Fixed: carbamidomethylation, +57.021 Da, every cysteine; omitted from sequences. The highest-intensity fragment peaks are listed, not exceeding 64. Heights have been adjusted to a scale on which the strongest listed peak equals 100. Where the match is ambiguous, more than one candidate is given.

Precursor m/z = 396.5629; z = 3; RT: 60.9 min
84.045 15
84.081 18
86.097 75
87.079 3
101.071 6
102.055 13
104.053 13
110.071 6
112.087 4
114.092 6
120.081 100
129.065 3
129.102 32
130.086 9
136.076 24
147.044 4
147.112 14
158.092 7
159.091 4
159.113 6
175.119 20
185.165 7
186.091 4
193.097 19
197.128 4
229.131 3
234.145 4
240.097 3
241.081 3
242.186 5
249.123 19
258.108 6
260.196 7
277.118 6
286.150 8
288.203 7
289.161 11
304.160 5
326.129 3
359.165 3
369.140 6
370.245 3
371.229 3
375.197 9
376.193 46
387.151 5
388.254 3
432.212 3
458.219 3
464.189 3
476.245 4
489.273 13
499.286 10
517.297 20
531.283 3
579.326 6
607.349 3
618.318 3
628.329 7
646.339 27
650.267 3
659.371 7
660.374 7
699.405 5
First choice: LKLSQELSGGR 0.99
Modifications: none
Elemental formula: C50H90N16O17
Mass error: -0.1 ppm
Cleavages seen: 6 of 10
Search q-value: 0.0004
Protein match: Actin-related protein 3B (Actr3b, Q641P0)
Residues: 347-357
Protein's organism: Mus musculus
Identified fragments: y1 (175.119); y3 (289.161); y4 (376.193); y5 (489.273); y6 (618.318); b2 (242.186); b6 (699.405); y1-NH3 (158.092); y4-NH3 (359.165); imm(E-H2O) (84.045); imm(K-NH3) (84.081); imm(L/I) (86.097); imm(Q) (101.071); imm(E) (102.055); imm(R-NH3) (112.087)

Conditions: Sample: Mus musculus. Sample conditions: material: whole brain lysate immunoprecipitate; treatment: control IgG IP; extract: gel plug in-gel tryptic digest. The proteins were cleaved with trypsin. Spectra were acquired by HCD fragmentation; the instrument was Q Exactive Plus.